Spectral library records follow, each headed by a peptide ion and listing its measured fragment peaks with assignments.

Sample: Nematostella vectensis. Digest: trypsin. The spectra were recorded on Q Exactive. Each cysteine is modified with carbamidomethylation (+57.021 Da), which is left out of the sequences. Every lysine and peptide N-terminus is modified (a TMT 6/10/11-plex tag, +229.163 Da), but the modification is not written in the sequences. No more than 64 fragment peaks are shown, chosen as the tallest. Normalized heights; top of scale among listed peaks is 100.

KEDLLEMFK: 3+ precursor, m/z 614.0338
102.055 5 imm(E)
110.071 12
120.081 27 imm(F)
136.075 11
158.092 5
158.135 6
175.118 20
176.160 7
182.100 8
188.158 5
195.901 4
230.170 34 tag ion
248.179 5
268.097 6
274.186 4
280.724 4
294.075 8
331.152 6
343.188 4
344.703 4
349.162 6
366.215 4
376.275 21 y1
380.259 9
387.270 9
393.180 39
411.191 30
415.749 11
419.159 10
437.169 10
447.327 5
489.167 10
489.360 4
495.261 8
502.294 8
503.754 4
515.338 15
523.341 18 y2
532.233 5
536.274 8
549.718 4
579.859 8
608.359 7 prec-NH3^3+
631.339 5
654.381 16 y3
659.877 5
673.367 5
705.401 4
752.997 4
778.410 6
783.422 17 y4
812.485 7
828.157 4
831.495 100 b3
841.476 12
944.581 17 b4
1009.587 7 y6
1057.660 13 b5
1070.597 8
1186.704 39 b6
1213.843 5
1226.728 10
1664.933 6
1682.953 50
Conf.: 99%

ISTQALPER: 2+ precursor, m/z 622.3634
101.071 4 imm(Q)
110.071 2
112.087 10 imm(R-NH3)
115.086 3
116.071 5
157.108 4 y1-H2O
175.118 92 y1
176.159 10
188.159 9
199.107 8 int. PE-CO
226.118 3
227.102 17 int. PE
229.166 2
230.169 79 tag ion
244.128 7
269.123 5
287.134 6 y2-NH3
304.160 2 y2
315.258 29 a1
317.144 2 int. STQ
321.193 7
330.199 4
341.180 7
343.253 27 b1
344.212 2
365.717 4
366.175 6
384.186 56 y3-NH3
388.181 7 int. STQA
401.213 24 y3
402.289 2 a2
430.285 12 b2
497.270 3 y4-NH3
501.264 3
503.338 2 a3
513.322 3 b3-H2O
514.296 6 y4
531.332 10 b3
548.359 3
550.317 2
573.300 2
585.333 7 y5
600.348 10
607.356 2
631.394 5 a4
641.379 3 b4-H2O
658.387 2
659.389 30 b4
686.382 2
702.432 7 a5
713.391 6 y6
730.427 70 b5
814.438 9 y7
815.514 8 a6
843.510 42 b6
901.469 48 y8
1014.554 14
1041.616 3 a8
1042.559 3
1068.568 9
1069.607 8 b8
1085.591 38
1086.588 100
1225.704 9
Conf.: 99%

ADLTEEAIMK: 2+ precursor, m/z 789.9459
102.055 7 imm(E)
110.071 11
120.081 3
133.043 4
136.075 7
138.055 4
140.047 27
155.081 4
158.136 6
164.047 4
168.065 5
175.119 9
176.159 17
182.057 3
188.159 12
213.087 4
219.146 3
230.170 100 tag ion
248.181 4
266.078 5
273.212 14 a1
289.094 4
301.207 20 b1
307.105 7
318.234 4
325.114 5
344.248 4
369.209 5
376.275 50 y1
416.233 84 b2
474.239 5
501.322 7 a3
507.316 46 y2
529.318 21 b3
602.372 4 a4
612.354 4 b4-H2O
620.399 22 y3
630.364 19 b4
674.346 7
691.436 26 y4
731.411 6 a5
741.394 3 b5-H2O
749.144 4
759.405 26 b5
767.930 10
780.938 16 prec-H2O^2+
820.479 15 y5
860.453 7 a6
888.449 40 b6
916.477 4
931.495 7 a7
949.521 14 y6
959.487 63 b7
1044.575 4 a8
1050.569 23 y7
1072.570 38 b8
1163.651 26 y8
1203.610 14 b9
1221.622 5
1278.679 14 y9
1349.715 12
1403.738 11
1420.753 30
1421.750 93
Conf.: 99%

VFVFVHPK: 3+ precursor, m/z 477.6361
102.854 1
110.071 100 imm(H)
118.980 1
120.081 19 imm(F)
132.360 1
136.075 2
142.159 2
166.060 2
175.118 2
176.159 2
188.160 1
201.122 1
209.139 1
219.147 1 int. FV-CO
220.108 1
222.684 1
230.169 21 tag ion
237.167 6 y2^2+
247.143 2 int. FV
248.180 2
267.889 1
298.174 1
301.242 3 a1
305.697 3 y3^2+
313.242 2
315.201 1
316.198 4
327.149 4
329.237 8 b1
340.106 1
358.252 2
366.764 1
376.274 17 y1
380.153 1
394.209 1 int. FVF
405.181 1
448.310 1 a2
462.701 1
473.327 65 y2
480.179 1
547.378 2 a3
575.374 32 b3
584.041 1
610.383 2 y3
694.445 5 a4
709.449 2 y4
722.441 36 b4
793.509 2 a5
821.510 9 b5
830.337 3
1028.747 1
1041.718 1
1297.580 1
Conf.: 99%

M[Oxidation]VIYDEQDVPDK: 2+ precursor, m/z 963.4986
101.115 2
140.047 4
173.149 2
175.118 2
175.156 4
188.159 3
229.166 2
230.169 47 tag ion
285.211 6
287.227 2
292.193 2
313.206 12
330.269 2
358.264 12 y1-H2O
359.212 2
375.271 2
376.274 61 y1
377.204 11 b1
384.279 5
412.274 19 b2-CH4SO
448.278 3 a2
471.348 3
476.272 8 b2
488.161 1 int. DEQD
491.301 2 y2
497.363 4
525.358 21 b3-CH4SO
561.361 2 a3
587.352 1
588.353 73 y3
634.410 3
660.424 2
687.421 31 y4
752.420 3 b4
802.447 6 y5
803.446 25 b5-CH4SO
867.445 4 b5
903.473 1
904.496 2
913.478 1 y6-NH3
984.515 2
996.482 2 b6
1041.538 3 y7-H2O
1059.548 10 y7
1157.561 2
1174.573 8 y8
1175.574 38 b8-CH4SO
1239.572 6 b8
1246.643 3
1274.640 17 b9-CH4SO
1337.636 9 y9
1405.662 2
1450.719 5 y10
1486.720 8 b11-CH4SO
1549.786 2 y11
1632.825 3
1704.865 7
1797.941 3
1819.939 3
1843.975 5
1860.004 5
1861.988 100
1907.975 1
1910.962 2
Conf.: 99%

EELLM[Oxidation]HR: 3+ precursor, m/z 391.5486
102.055 11 imm(E)
110.071 22 imm(H)
112.087 2 imm(R-NH3)
115.087 2
120.081 10
149.023 42
155.117 2
156.076 4
156.592 10 y2^2+
158.092 4 y1-NH3
167.033 4
175.118 39 y1
180.102 2
184.095 2
191.117 4
193.108 2
197.128 2
221.103 7
228.133 2
230.110 3 y3^2+
230.170 11 tag ion
244.129 25
248.180 3
252.145 2
254.652 3
269.164 2
277.140 2
294.166 3 y2-H2O
305.695 2
312.177 26 y2
316.188 1
320.159 4
322.162 2
323.832 2
331.218 5 a1
345.194 2
359.212 28 b1
363.204 2
368.190 6
376.172 3
376.275 3
378.188 6
395.214 60 y3-CH4SO
438.219 2
459.212 18 y3
460.258 18 a2
470.243 2 b2-H2O
487.251 3
488.254 100 b2
508.298 18 y4-CH4SO
518.281 2
529.256 2
539.277 2
555.331 2
572.295 5 y4
573.343 12 a3
583.329 3 b3-H2O
601.338 45 b3
610.385 3
686.423 2 a4
714.422 8 b4
745.361 2
781.390 4
1108.631 5
Conf.: 99%